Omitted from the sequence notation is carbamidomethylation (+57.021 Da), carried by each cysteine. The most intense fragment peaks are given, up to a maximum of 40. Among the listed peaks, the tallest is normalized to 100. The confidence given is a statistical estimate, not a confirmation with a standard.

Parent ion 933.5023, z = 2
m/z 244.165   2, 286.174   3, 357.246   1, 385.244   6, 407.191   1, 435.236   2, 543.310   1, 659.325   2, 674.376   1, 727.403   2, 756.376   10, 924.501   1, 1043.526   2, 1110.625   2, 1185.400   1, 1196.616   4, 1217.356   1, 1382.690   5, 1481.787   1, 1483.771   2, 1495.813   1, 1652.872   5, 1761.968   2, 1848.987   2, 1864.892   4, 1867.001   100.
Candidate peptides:
#1 TIAVVWGGVNIPHSPYR	99%
Modifications: none | Elemental formula: C87H132N24O22 | Calculated monoisotopic mass: 1864.9948 Da | Precursor mass error: -2.5 ppm | Intensity explained: 23% | Cleavages seen: 8 of 16 | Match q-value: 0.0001 | Protein: Filamin-B (Flnb, Q80X90) | Location: 717-733 | Precursor neutral mass: 1864.990 Da | Specificity: one end was not made by the enzyme
Peak identities: 286.17 is b3+, 357.25 is a4+, 385.24 is b4+, 435.24 is y3+, 659.33 is y5+, 727.40 is b7+, 756.38 is y6+, 924.50 is prec-H2O++, 1110.63 is b11+, 1196.62 is y11+, 1382.69 is y12+

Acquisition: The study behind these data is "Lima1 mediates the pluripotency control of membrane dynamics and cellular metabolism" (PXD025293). Sample source (organism): Mus musculus. The protein sample was treated with trypsin for digestion. MS used: timsTOF Pro. These are deconvoluted peaks, so an ion of higher charge, the precursor included, can appear at its 1+ m/z.